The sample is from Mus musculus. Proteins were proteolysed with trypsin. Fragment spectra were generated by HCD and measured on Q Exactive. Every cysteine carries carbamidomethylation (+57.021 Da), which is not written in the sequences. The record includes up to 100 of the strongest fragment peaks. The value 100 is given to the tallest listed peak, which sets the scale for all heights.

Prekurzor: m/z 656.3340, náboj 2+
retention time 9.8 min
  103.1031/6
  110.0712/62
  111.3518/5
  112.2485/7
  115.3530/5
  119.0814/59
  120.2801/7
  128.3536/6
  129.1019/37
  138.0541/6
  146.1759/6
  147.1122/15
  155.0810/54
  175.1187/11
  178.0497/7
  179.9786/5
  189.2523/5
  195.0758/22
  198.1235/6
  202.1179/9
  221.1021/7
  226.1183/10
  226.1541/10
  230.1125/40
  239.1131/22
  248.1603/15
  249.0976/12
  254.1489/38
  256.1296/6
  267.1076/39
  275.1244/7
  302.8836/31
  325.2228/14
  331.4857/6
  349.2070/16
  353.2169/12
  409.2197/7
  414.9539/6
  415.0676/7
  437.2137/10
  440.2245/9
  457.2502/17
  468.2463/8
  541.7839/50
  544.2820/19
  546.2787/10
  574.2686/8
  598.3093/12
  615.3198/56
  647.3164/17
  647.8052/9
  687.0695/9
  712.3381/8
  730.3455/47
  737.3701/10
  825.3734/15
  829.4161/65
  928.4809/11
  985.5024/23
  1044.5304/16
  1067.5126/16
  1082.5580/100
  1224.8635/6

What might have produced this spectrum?
TQPGVVDASPGQR (very strong, 99%)

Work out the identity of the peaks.
y1 (175.12); a2 (202.12); b2 (230.11); int PGV (254.15); int ASP (256.13); int PGVV (353.22); y4-NH3 (440.22); y4 (457.25); int PGVVD (468.25); y11++ (541.78); y5 (544.28); y6 (615.32); y7-H2O (712.34); y7 (730.35); y8 (829.42); y9 (928.48); y10 (985.50); y11 (1082.56)

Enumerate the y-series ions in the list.
y1, y4, y5, y6, y7, y8, y9, y10 and y11.

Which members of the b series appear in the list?
b2.

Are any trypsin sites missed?
None present.

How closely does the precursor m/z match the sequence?
That is an error of -3.4 ppm, since the calculated m/z is 656.3362.